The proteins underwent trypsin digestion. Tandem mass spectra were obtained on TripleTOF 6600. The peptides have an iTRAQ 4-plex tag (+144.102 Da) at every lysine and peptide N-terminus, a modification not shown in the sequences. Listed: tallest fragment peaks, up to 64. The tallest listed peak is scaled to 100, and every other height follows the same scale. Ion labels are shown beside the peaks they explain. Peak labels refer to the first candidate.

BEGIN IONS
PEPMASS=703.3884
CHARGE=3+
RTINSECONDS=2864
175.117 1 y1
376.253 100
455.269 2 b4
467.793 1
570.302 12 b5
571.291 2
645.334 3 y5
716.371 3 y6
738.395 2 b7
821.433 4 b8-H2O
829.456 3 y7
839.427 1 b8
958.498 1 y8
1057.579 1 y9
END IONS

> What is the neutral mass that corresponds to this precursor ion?
M = (m/z − 1.00728) × 3 = 2107.143 Da.

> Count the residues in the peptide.
Number of residues: 19.

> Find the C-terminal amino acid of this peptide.
Arginine [R].

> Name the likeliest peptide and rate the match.
GGPVDPATLVVELAPMEIR [99%]

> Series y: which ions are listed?
y1, y5, y6, y7, y8 and y9.

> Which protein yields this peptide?
Alpha-mannosidase (COLO4_13373, A0A1R3JX81), residues 962 to 980.